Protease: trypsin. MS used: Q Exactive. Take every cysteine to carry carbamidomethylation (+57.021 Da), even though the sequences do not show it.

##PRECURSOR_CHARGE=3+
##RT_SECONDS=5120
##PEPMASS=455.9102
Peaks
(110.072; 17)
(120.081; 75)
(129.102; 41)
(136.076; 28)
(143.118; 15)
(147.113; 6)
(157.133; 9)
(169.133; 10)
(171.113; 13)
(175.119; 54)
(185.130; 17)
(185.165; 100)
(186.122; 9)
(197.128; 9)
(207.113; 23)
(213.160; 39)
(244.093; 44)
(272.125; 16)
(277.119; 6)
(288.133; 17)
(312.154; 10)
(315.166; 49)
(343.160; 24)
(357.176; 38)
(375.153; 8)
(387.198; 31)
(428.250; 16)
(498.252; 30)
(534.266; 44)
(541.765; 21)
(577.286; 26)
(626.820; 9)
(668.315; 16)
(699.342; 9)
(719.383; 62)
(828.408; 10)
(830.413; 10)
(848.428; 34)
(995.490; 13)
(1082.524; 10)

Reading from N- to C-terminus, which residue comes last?
Arginine [R].

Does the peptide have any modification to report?
No modifications to list.

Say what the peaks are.
120.081 Imm-F | 143.118 internal VA-CO | 171.113 internal VA | 175.119 y1 | 185.165 a2 | 186.122 internal GK | 213.160 b2 | 277.119 internal FE | 315.166 internal EGK | 387.198 y3 | 498.252 y8++ | 534.266 y4 | 541.765 y9++ | 577.286 y10++ | 626.820 y11++ | 719.383 y6 | 830.413 y7-H2O | 848.428 y7 | 995.490 y8 | 1082.524 y9

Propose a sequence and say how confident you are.
  IVASFEGKFPDR (secure, 99%)

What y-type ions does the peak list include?
y1, y3, y4, y6, y7, y8, y9, y10 and y11.

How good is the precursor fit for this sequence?
Theoretical m/z 455.9102; mass error -0.1 ppm.

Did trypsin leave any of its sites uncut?
Missed sites: 1, after K8.